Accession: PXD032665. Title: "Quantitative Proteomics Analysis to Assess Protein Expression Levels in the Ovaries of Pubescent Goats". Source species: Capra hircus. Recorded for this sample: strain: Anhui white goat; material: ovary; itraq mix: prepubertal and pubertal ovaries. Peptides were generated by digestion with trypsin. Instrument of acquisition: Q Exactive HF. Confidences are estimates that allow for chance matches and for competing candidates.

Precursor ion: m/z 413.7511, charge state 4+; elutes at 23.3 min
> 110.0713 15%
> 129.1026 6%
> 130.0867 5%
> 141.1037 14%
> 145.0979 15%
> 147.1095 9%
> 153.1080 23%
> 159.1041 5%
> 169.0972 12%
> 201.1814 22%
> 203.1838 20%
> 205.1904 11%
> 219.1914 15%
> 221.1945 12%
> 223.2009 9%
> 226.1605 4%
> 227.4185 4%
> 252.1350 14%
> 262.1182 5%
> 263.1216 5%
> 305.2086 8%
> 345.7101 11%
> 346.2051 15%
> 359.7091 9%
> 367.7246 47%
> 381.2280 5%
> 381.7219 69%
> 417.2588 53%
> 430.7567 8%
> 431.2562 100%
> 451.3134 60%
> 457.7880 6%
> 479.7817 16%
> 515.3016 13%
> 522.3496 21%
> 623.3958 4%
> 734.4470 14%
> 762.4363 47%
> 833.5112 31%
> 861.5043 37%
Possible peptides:
* (itraq8)-RETAVPATAK(itraq8) [secure, 99%]
Mods: an iTRAQ 8-plex tag on the N-terminus and an iTRAQ 8-plex tag on K10
Elemental formula: C58[13C]14H126N20[15N]2O21
Calculated monoisotopic mass: 1650.9878 Da
Error: -7.6 ppm
Share of listed intensity explained: 55%
Bond coverage: 7 of 9
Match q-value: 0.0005
Source protein: EMAP like 1 (EML1, A0A452EXS9)
Position in protein: 119-128
Precursor neutral mass: 1650.975 Da
Residues whose order the peaks leave open: R1-T3
Annotation: y1 at 451.31 | y1^2 at 226.16 | y2 at 522.35 | y3 at 623.40 | b3^2 at 346.21 | b4 at 762.44 | b4^2 at 381.72 | b5 at 861.50 | b5^2 at 431.26 | b6^2 at 479.78 | b7^2 at 515.30 | a5 at 833.51 | internal PA at 169.10 | whole tag at 305.21